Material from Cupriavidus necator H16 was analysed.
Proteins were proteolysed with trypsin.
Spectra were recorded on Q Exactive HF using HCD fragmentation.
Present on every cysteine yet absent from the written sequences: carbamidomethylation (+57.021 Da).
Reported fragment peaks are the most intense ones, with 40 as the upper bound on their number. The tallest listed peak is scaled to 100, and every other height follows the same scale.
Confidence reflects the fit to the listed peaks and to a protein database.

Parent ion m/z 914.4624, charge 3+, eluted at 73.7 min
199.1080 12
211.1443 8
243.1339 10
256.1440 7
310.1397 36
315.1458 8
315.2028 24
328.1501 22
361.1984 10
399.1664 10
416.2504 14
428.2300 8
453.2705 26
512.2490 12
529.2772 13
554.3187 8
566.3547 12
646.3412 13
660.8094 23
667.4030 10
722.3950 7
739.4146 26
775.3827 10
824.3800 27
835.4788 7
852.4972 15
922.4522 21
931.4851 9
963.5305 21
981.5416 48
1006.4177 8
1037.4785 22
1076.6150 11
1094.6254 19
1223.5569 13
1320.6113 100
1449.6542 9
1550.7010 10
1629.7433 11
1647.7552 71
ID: QWITPLLEIPTEPWDFETETPAK (secure)
Monoisotopic mass: 2740.3636 Da | Backbone bonds with an ion: 17 of 22 | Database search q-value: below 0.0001 | From protein: Beta protein (H16_A0011, Q0KFQ8) | Residues: 76-98 | Species: Cupriavidus necator | Order not fixed by the main ion series: Q1-W2, P5-L6, T18-E19, P21-K23
What each peak is:
| m/z | ion |
|---|---|
| 315.2028 | y3 |
| 416.2504 | y4 |
| 646.3412 | y6 |
| 775.3827 | y7 |
| 922.4522 | y8 |
| 1037.4785 | y9 |
| 1223.5569 | y10 |
| 1320.6113 | y11 |
| 660.8094 | y11^2+ |
| 1449.6542 | y12 |
| 1550.7010 | y13 |
| 1647.7552 | y14 |
| 824.3800 | y14^2+ |
| 315.1458 | b2 |
| 428.2300 | b3 |
| 529.2772 | b4 |
| 739.4146 | b6 |
| 852.4972 | b7 |
| 981.5416 | b8 |
| 1094.6254 | b9 |
| 1629.7433 | y14-H2O |
| 512.2490 | b4-NH3 |
| 835.4788 | b7-NH3 |
| 963.5305 | b8-H2O |
| 1076.6150 | b9-H2O |
| 199.1080 | TP internal |
| 211.1443 | PL internal |
| 243.1339 | LE internal |
| 310.1397 | PTE-H2O internal |
| 328.1501 | PTE internal |
| 399.1664 | PWD internal |
| 453.2705 | PLLE internal |
| 566.3547 | PLLEI internal |